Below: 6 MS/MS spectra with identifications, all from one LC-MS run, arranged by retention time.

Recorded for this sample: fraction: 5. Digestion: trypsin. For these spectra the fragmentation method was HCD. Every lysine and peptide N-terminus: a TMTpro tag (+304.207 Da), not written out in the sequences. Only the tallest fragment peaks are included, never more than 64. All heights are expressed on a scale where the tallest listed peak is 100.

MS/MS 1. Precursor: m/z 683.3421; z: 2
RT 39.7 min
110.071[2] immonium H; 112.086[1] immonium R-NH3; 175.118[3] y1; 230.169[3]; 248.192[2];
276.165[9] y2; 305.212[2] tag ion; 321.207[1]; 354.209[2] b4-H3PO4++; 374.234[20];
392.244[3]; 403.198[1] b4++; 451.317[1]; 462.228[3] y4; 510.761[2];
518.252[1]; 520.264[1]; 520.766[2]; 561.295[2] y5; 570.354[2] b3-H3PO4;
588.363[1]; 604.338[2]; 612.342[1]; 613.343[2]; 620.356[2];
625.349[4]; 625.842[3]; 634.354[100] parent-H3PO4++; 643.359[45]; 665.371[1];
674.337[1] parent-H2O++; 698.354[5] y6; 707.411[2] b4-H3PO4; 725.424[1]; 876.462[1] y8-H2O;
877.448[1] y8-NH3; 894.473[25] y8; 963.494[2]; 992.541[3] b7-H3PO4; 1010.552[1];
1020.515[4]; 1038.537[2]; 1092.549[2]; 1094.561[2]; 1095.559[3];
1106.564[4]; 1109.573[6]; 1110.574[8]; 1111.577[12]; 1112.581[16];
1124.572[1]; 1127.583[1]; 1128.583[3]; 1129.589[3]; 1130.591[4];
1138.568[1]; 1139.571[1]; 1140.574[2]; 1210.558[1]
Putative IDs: {"S(+79.97)PVHVGETR": "very high, 99%"}
Bond coverage: 6 of 8

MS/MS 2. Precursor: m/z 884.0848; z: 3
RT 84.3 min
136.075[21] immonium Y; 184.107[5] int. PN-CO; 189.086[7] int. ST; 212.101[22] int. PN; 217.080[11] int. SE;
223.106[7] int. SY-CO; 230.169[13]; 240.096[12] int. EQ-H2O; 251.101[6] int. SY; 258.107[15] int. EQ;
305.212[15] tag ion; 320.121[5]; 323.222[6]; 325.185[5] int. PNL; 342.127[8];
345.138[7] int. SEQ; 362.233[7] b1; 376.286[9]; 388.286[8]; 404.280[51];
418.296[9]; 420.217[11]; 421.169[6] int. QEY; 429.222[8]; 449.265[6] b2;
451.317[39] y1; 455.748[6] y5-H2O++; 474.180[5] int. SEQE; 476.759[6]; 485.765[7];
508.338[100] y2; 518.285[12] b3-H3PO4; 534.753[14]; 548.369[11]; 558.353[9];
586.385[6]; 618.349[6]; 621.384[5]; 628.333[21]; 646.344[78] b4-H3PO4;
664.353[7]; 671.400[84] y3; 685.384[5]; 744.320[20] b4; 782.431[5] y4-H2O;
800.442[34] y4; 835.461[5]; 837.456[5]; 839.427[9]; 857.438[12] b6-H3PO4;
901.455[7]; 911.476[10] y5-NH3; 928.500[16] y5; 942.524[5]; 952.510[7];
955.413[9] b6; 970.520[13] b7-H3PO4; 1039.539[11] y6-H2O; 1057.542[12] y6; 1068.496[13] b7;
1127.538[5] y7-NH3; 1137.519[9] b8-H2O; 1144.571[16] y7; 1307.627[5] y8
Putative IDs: {"GSS(+79.97)QPNLSTSYSEQEYGK": "high, 95%"}
Bond coverage: 13 of 17

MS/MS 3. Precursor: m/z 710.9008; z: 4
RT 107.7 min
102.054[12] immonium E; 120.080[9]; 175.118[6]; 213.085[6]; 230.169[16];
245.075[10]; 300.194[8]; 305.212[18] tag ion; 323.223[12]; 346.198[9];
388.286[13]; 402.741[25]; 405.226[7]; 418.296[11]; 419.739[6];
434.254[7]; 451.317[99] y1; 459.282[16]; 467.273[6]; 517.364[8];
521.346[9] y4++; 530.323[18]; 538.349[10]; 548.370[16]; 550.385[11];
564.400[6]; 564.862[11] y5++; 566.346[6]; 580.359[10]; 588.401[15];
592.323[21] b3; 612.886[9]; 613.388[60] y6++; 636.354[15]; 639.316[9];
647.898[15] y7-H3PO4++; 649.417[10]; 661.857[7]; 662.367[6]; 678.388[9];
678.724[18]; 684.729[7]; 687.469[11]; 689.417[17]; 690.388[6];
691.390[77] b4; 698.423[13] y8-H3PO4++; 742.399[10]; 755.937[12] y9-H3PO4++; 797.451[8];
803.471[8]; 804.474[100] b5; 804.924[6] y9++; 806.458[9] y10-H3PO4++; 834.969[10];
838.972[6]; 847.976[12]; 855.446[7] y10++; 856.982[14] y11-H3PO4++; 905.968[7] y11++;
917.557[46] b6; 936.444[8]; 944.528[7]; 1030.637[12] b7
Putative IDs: {"GTEVIIITTDTS(+79.97)PSGTKK": "very high, 98%"}
Bond coverage: 11 of 17

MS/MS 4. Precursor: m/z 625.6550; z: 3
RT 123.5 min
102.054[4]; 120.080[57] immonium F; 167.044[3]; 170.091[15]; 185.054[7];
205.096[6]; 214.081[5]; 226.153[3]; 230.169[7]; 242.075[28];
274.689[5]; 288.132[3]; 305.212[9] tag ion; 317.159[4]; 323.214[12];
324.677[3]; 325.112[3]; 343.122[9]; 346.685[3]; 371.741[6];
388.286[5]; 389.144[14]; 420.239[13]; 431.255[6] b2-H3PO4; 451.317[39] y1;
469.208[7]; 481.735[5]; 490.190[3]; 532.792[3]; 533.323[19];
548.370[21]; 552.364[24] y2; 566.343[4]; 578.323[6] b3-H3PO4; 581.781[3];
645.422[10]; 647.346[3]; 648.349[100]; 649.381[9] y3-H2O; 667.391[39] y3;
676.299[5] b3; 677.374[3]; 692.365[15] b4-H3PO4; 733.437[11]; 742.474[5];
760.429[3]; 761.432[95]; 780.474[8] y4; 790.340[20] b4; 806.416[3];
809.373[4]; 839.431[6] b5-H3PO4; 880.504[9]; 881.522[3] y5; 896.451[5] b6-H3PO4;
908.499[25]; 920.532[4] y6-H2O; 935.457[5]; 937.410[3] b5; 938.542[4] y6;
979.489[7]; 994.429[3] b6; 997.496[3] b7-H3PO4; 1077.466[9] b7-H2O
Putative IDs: {"S(+79.97)GFNFGTLDTK": "high, 95%"}
Bond coverage: 8 of 10

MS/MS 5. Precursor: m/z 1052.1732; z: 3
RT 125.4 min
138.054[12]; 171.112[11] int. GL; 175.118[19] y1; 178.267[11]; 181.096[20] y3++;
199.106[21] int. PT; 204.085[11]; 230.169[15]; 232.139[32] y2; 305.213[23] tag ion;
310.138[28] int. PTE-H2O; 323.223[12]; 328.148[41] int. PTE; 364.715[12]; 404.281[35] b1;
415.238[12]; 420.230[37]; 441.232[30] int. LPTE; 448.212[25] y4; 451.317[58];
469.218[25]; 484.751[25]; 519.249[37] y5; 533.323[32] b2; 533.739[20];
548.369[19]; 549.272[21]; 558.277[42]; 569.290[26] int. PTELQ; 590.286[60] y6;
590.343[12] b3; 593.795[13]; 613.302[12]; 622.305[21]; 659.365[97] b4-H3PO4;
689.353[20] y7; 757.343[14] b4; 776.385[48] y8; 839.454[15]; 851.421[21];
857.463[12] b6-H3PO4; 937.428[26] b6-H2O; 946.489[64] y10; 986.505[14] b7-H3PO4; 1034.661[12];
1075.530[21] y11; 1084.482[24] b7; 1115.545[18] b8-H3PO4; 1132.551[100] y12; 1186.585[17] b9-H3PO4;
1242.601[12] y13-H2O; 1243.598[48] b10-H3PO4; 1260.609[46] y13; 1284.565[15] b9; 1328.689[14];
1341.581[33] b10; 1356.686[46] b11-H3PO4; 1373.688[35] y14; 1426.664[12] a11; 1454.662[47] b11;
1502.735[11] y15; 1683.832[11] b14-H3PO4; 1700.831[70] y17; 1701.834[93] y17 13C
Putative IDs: {"VEGS(+79.97)PTEEAGLPTELQGEGLSVAASEGR": "very high, 99%"}
Bond coverage: 22 of 27

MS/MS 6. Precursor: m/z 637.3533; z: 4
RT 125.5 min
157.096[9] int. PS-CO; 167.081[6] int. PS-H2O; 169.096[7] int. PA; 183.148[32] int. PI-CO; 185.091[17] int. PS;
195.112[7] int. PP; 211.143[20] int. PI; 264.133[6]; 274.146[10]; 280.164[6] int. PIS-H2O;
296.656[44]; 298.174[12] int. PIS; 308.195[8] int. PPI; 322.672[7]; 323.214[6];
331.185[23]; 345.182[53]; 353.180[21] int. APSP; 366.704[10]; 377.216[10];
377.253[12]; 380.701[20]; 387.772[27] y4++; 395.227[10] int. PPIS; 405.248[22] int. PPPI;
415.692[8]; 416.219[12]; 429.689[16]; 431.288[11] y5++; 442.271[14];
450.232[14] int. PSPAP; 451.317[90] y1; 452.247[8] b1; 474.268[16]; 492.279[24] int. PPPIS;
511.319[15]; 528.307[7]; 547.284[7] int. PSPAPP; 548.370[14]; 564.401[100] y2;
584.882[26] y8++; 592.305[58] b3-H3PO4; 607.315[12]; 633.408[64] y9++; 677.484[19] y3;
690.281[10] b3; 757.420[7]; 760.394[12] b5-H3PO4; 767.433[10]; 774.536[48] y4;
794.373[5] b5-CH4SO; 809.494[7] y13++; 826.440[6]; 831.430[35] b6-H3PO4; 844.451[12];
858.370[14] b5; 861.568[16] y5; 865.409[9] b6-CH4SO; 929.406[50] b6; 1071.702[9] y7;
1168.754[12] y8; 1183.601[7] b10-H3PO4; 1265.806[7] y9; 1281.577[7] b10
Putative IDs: {"M(+15.99)AS(+79.97)PAAPSPAPPPISPIIK": "high, 95%"}
Bond coverage: 12 of 18